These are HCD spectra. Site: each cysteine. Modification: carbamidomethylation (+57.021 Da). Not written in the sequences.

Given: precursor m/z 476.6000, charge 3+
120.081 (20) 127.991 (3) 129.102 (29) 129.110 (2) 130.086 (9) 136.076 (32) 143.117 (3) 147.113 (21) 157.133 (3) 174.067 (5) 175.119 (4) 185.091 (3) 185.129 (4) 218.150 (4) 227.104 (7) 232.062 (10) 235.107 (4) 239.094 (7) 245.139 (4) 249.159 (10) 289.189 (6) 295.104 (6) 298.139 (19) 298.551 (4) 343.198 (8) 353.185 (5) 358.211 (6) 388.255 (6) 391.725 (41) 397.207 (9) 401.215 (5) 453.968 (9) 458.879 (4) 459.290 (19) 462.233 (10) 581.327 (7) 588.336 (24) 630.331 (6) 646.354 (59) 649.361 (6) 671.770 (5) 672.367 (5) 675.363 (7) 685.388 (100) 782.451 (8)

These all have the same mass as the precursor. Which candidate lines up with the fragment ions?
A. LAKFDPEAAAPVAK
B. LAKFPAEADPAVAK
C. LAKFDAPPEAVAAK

LAKFDAPPEAVAAK (C). Matched b and y fragment ions: 5 for A, 4 for B and 11 for C.

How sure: very high, 99%
Marked peaks:
685.388	y7
646.354	b6
391.725	y8^2
129.102	y1-H2O
588.336	y6
147.113	y1
120.081	imm. F
298.139	internal PEA
459.290	y5
462.233	internal AKFD
397.207	internal PEAV
130.086	y1-NH3
343.198	y7^2
227.104	internal PE
388.255	y4
289.189	y3
185.129	b2
218.150	y2
157.133	a2